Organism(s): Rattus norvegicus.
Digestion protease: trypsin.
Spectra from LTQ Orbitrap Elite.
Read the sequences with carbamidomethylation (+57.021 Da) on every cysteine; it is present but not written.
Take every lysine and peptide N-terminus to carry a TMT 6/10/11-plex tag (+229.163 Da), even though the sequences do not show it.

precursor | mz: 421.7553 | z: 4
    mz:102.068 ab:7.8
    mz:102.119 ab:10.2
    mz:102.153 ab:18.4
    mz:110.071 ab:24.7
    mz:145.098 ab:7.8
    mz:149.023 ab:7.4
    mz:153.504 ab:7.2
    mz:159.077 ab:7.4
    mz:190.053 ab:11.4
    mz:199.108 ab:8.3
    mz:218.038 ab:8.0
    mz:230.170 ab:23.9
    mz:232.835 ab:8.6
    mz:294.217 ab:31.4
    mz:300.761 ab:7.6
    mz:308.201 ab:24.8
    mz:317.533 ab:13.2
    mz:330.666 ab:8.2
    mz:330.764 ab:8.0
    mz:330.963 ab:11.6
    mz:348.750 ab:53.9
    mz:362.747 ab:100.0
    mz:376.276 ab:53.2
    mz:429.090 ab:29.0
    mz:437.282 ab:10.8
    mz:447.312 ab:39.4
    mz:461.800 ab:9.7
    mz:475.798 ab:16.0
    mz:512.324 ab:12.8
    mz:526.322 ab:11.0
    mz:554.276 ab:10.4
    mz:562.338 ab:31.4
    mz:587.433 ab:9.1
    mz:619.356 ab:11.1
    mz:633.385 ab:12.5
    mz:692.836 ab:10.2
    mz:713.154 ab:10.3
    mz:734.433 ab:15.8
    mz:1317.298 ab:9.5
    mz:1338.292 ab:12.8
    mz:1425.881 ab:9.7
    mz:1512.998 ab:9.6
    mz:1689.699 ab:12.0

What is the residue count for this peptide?
It has 9 residues.

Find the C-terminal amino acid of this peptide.
The residue is lysine (K).

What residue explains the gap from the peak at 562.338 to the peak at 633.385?
They sit 71.047 apart, and that matches alanine (A) (residue mass 71.037).

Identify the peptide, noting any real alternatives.
KHPETADAK - 0.99

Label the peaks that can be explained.
110.071 = imm(H) | 230.170 = cleaved tag | 294.217 = b1(2+) | 317.533 = b4(3+) | 362.747 = b2(2+) | 376.276 = y1 | 447.312 = y2 | 475.798 = b4(2+) | 526.322 = b5(2+) | 562.338 = y3 | 587.433 = b1 | 619.356 = b7(2+) | 633.385 = y4 | 734.433 = y5

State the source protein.
Trans-Golgi network integral membrane protein TGN38 (Ttgn1, P19814), residues 96 to 104 (other genes whose proteins hold it: 1).

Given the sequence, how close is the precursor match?
theoretical_mz=421.7554; error=-0.2 ppm.